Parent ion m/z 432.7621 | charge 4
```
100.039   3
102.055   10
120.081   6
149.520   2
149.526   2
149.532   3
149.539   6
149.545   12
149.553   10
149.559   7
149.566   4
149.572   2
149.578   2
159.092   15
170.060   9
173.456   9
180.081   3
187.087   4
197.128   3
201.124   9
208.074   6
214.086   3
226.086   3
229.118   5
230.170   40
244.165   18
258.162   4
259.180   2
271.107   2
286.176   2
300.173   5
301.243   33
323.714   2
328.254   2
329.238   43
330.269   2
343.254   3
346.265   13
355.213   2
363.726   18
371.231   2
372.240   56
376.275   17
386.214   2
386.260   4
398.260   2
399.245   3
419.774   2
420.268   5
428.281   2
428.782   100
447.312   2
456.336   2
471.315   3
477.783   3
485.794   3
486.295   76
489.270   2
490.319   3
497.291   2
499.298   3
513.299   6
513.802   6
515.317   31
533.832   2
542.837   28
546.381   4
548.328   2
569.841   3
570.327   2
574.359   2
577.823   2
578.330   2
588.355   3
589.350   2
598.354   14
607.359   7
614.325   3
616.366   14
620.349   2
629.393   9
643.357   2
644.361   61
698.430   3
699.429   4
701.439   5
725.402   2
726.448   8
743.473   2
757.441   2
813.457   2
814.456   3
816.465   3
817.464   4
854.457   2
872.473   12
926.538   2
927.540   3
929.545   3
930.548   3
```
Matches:
1. (tmt)-VWELDLPNRK(tmt) (prob. 99%)
Modifications: a TMT 6/10/11-plex tag on the N-terminus and a TMT 6/10/11-plex tag on K10 | Chemical formula: C74[13C]8H132N18[15N]2O20 | Mass error: +3.3 ppm | Intensity explained: 70% | Protein: Cilia- and flagella-associated protein 52 (CFAP52, Q8N1V2) | Position in protein: 184-193 | Species: Homo sapiens | Observed mass: 1727.019 Da
Assignments: 102.055 is imm. E, 159.092 is imm. W, 201.124 is int. LD-CO, 229.118 is int. LD, 230.170 is tag ion, 301.243 is a1, 323.714 is y3 2+, 329.238 is b1, 363.726 is y4-NH3 2+, 372.240 is y4 2+, 376.275 is y1, 420.268 is y5-NH3 2+, 428.782 is y5 2+, 477.783 is y6-NH3 2+, 486.295 is y6 2+, 515.317 is b2, 533.832 is y7-H2O 2+, 542.837 is y7 2+, 598.354 is y8-H2O 2+, 607.359 is y8 2+, 616.366 is a3, 629.393 is y3-NH3, 644.361 is b3, 726.448 is y4-NH3, 743.473 is y4, 757.441 is b4, 854.457 is b5-H2O, 872.473 is b5

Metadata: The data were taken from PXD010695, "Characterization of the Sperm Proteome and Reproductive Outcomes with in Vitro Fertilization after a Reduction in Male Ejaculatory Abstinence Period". Material from Homo sapiens was analysed. Sample details: material: sperm from semen; clinical group: normal. Cleavage enzyme: trypsin. MS2 spectra: HCD, acquired on Orbitrap Fusion.